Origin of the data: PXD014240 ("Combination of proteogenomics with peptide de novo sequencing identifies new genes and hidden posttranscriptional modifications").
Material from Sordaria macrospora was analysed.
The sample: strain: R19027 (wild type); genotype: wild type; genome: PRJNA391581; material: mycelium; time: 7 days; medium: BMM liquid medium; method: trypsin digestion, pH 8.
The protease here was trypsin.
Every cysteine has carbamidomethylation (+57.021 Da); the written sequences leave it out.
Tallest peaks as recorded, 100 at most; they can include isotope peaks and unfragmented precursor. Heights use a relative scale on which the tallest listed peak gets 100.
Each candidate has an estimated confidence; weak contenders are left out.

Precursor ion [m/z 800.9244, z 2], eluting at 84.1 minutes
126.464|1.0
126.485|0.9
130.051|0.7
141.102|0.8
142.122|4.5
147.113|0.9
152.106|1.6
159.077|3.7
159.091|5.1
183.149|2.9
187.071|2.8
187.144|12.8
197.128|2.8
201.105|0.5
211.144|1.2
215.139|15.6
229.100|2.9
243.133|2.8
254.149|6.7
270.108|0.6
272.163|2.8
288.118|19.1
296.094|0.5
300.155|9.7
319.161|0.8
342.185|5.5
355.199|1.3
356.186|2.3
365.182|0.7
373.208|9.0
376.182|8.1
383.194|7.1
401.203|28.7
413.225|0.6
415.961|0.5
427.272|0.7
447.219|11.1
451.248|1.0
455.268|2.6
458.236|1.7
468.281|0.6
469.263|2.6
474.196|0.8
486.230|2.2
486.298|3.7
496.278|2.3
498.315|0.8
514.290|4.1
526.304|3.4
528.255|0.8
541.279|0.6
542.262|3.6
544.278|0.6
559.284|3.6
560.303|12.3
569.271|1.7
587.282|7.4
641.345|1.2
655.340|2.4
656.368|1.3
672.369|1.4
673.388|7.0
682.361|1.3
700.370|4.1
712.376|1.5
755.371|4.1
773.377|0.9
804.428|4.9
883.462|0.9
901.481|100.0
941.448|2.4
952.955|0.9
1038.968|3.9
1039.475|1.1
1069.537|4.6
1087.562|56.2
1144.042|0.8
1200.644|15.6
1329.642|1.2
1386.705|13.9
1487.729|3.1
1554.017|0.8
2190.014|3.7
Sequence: ITGEIWPMILAGGDK
Reliability: confident, 99%
Could also be: -
Modified residues: none
Elemental formula: C73H117N17O21S
Explained intensity: 82%
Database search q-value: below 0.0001
From protein: Rhamnogalacturonase A/B/Epimerase-like pectate lyase domain-containing protein (SMACR_09511, A0A8S8ZC93)
Observed mass: 1599.834 Da
Residues the ladder does not order: I1-T2, G13-D14
Interpreted peaks: y1 at 147.113; y3 at 319.161; y4 at 376.182; y5 at 447.219; y6 at 560.303; y7 at 673.388; y8 at 804.428; y9 at 901.481; y9^2 at 451.248; y10 at 1087.562; y10^2 at 544.278; y11 at 1200.644; y13 at 1386.705; b2 at 215.139; b3 at 272.163; b4 at 401.203; b5 at 514.290; b6 at 700.370; y9-H2O at 883.462; b2-H2O at 197.128; b3-H2O at 254.149; b4-H2O at 383.194; b5-H2O at 496.278; b6-H2O at 682.361; a2 at 187.144; a4 at 373.208; a6 at 672.369; int. TG at 159.077; int. GE at 187.071; int. PM-CO at 201.105; int. PM at 229.100; int. EI at 243.133; int. TGE-H2O at 270.108; int. TGE at 288.118; int. GEI at 300.155; int. PMI at 342.185; int. PMIL at 455.268; int. PMILA at 526.304; imm(W) at 159.091